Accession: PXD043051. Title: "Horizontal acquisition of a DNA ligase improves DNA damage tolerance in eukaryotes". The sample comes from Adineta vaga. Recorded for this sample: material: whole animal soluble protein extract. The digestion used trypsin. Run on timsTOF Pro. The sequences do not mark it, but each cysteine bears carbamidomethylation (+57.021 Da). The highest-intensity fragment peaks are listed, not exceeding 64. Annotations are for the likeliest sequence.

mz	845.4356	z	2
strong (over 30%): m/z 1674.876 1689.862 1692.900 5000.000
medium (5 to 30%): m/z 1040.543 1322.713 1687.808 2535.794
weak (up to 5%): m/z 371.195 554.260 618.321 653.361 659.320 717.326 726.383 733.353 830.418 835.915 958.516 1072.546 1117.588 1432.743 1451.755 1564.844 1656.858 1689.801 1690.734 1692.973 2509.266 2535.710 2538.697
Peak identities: {"618.321": "y_6", "733.353": "y_7 +D", "1117.588": "y_11", "1072.546": "b_10", "1689.862": "parent"}
Shortlist:
1. KMQNASALIDGLSGER (confidence 0.60)
2. other (confidence 0.40)
Measured neutral mass: 1688.857 Da